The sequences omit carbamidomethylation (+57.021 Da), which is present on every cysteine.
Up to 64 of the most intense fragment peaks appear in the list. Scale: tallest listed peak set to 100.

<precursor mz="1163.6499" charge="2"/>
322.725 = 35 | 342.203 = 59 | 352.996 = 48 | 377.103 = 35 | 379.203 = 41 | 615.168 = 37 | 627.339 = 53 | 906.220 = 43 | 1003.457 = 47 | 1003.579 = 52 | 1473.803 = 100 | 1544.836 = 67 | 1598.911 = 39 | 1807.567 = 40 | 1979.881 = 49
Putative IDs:
1. DLLLLDVAPLSLGIETAGGVMTK, probability 60%
Observed mass: 2325.285 Da
Peaks accounted for: b3 at 342.203, y3 at 379.203, y15 at 1473.803, y16 at 1544.836

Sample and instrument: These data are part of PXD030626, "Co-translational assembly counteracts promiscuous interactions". Taxonomy: Saccharomyces cerevisiae. Sample details: material: affinity pull-down eluate. Peptides were produced with trypsin as the protease. Acquired on Orbitrap Fusion Lumos. Processing: isotope clusters collapsed and converted to charge 1; other peaks left as measured.